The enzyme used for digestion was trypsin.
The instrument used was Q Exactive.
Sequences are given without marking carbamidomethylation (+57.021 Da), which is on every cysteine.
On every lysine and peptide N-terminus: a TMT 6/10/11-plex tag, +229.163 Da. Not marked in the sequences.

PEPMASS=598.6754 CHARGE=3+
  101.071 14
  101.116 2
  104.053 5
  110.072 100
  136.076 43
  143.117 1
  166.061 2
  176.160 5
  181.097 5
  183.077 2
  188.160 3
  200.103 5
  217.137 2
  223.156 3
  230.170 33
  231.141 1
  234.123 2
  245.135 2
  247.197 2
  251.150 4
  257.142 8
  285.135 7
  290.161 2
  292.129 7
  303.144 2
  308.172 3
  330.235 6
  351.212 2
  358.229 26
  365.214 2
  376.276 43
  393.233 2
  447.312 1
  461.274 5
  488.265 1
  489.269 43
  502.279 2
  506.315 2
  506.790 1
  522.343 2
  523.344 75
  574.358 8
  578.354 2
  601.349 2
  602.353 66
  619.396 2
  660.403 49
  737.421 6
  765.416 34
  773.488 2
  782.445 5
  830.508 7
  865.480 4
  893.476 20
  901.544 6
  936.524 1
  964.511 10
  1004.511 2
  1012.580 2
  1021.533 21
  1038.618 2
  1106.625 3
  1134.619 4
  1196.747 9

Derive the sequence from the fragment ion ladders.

Precursor at m/z 598.6754 and 3+, hence neutral mass 1793.004 Da.

y series read C-terminus first; origin at water plus a proton (19.018):
y1 376.276: +357.258 = K(+229.16)
y2 523.344: +147.068 = F
y3 660.403: +137.059 = H
y4 773.488: +113.085 = L/I
y5 830.508: +57.020 = G
y6 901.544: +71.036 = A
Last y ion to MH+: 892.47 = a gap of unknown composition

b series read N-terminus first; origin at a proton (1.007):
b1 358.229: +357.222 = Q with the terminal +229.16
b2 489.269: +131.040 = M
b3 602.353: +113.084 = L/I
b4 765.416: +163.063 = Y
b5 893.476: +128.060 = Q
b6 964.511: +71.035 = A
b7 1021.533: +57.022 = G
b8 1134.619: +113.086 = L/I
Delta mass, final b ion to full peptide (MH+ minus water): 641.38 = a gap of unknown composition

The match is QMLYQAGLHFK (calculated mass 1793.006 Da). The steps do not tell L from I, so the letters chosen there are not shown by the ladders.

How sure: 99%
What each peak is: immonium Q 101.07, immonium M 104.05, immonium H 110.07, immonium Y 136.08, QA internal 200.10, LH-CO internal 223.16, intact tag 230.17, LH internal 251.15, HF-CO internal 257.14, HF internal 285.14, YQ internal 292.13, GLH internal 308.17, a1 330.24, b1 358.23, y1 376.28, a2 461.27, b2 489.27, y2-NH3 506.32, y7-NH3++ 506.79, y2 523.34, a3 574.36, b3 602.35, y3 660.40, a4 737.42, b4 765.42, y4 773.49, y5 830.51, a5 865.48, b5 893.48, y6 901.54, b6 964.51, b7-NH3 1004.51, y7-NH3 1012.58, b7 1021.53, a8 1106.63, b8 1134.62